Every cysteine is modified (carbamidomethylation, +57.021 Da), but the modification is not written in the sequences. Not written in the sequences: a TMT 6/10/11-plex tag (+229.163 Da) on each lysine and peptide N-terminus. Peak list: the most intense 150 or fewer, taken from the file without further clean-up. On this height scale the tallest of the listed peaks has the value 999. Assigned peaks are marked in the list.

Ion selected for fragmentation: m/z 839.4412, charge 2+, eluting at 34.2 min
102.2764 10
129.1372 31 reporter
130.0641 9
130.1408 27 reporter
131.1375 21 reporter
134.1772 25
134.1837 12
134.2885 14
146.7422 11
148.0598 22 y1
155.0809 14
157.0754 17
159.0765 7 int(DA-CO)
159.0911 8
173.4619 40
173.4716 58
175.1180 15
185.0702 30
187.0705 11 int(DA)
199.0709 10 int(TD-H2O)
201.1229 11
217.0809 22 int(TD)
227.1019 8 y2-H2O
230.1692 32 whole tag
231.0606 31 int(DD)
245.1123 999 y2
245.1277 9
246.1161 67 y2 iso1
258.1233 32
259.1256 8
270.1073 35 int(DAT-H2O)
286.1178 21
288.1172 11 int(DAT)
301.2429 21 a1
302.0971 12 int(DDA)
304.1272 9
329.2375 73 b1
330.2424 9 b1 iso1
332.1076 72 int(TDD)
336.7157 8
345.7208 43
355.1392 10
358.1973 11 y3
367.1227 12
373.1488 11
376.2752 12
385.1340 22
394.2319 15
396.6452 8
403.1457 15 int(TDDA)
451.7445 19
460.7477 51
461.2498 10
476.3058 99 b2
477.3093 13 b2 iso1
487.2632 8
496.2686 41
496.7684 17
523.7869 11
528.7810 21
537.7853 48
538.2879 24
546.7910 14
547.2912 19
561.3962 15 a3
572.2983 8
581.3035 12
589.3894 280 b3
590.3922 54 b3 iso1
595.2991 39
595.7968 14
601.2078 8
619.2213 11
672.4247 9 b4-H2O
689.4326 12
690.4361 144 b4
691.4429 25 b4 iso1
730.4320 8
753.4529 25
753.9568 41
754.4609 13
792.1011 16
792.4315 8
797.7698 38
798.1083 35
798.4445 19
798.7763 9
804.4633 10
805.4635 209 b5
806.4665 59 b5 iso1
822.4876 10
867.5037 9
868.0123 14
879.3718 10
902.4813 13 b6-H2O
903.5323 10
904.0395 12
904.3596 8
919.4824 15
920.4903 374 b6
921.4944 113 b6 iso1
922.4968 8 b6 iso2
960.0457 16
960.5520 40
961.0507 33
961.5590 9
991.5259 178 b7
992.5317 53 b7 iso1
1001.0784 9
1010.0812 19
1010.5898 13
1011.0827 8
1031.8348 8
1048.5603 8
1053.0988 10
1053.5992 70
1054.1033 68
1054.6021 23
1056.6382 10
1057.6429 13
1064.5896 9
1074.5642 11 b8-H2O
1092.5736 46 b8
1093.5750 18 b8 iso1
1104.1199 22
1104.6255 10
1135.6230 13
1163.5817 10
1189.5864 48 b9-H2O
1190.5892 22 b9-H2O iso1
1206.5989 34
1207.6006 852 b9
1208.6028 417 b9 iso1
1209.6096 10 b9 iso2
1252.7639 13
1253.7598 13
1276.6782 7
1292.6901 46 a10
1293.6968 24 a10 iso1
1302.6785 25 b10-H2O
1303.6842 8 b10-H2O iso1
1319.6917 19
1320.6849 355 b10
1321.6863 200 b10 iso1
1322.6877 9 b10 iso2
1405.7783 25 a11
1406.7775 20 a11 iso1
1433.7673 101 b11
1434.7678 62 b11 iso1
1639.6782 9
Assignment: VFITDDATDLIPE
Est. probability: 0.99
Modified residues: only the fixed ones | Error: -2.0 ppm | Intensity explained: 76% | Backbone bonds with an ion: 12 of 12 | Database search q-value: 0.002 | Protein: Heat shock protein hsp90-like protein (CTHT_0068330, G0SH15) | Organism: Chaetomium thermophilum | Measured neutral mass: 1676.868 Da

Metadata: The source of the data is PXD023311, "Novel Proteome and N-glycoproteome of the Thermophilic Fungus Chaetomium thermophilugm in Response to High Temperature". organism=Thermochaetoides thermophila. Experimental condition: strain: CGMCC 3.17990; material: mycelium; medium: CCM medium; time: 3 days growth; temperature: 30, 50 and 55 °C mixed in one TMT set; fraction: 4. The proteins underwent trypsin digestion. For these measurements the instrument was Q Exactive Plus and fragmentation was done by HCD.